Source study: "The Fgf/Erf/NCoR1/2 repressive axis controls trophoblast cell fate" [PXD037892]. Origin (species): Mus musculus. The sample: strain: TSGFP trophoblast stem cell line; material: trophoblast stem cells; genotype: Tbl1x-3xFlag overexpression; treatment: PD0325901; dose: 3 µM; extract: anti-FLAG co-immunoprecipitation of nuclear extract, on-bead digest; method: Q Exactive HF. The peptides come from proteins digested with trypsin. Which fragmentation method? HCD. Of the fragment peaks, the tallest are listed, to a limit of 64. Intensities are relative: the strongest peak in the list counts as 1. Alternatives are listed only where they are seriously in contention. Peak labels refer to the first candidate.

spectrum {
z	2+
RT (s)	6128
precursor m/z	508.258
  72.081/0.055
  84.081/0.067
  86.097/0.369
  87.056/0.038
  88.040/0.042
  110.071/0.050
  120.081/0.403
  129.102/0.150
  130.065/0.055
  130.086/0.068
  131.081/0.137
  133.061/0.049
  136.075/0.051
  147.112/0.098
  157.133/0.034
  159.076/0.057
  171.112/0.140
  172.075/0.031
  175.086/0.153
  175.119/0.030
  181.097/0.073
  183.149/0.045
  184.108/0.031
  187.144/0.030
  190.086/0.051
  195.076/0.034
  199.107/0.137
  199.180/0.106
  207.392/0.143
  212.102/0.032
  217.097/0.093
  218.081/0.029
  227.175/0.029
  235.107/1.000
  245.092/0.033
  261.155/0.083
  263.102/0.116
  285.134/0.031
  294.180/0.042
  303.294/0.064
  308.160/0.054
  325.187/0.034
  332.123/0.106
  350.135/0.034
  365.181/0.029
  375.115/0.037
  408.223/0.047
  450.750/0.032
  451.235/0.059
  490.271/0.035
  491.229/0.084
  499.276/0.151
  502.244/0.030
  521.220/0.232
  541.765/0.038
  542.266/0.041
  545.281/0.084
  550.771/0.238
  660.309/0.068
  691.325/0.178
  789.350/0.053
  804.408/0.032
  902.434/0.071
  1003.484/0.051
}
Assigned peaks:
m/z 147.112: y1 +K
m/z 521.220: y4 +PC[+45.9877]Q
m/z 691.325: y6 +GL
m/z 804.408: y7 +L
m/z 451.235: y8 2+ +P
m/z 212.102: b2 +NP
m/z 325.187: b3 +L
m/z 129.102: y1-H2O
m/z 130.086: y1-NH3
m/z 195.076: b2-NH3
m/z 308.160: b3-NH3
m/z 365.181: b4-NH3
m/z 87.056: a1
m/z 184.108: a2
m/z 375.115: int(PC[+45.9877]Q)
m/z 84.081: imm. K-NH3
m/z 86.097: imm. L/I
Candidate: NPLGLPC[+45.9877]QK, 0.99
PTMs: methylthio (MMTS) blocking on C7; Molecular formula: C43H74N12O12S2; Share of listed intensity explained: 25%; Bond coverage: 5 of 8; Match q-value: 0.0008; Source protein: Transcription factor AP-2 gamma (Tfap2c, Q61312); Precursor neutral mass: 1014.501 Da; Residues whose order the peaks leave open: G4-L5, P6-Q8
Probable co-eluting peptide: DFSAPTLEDHFNK, charge 3, m/z 507.57; its peaks: y2 261.155, b2 263.102, b3 350.135, y3 408.223, y4 545.281, y5 660.309, y6 789.350, y7 902.434, y8 1003.484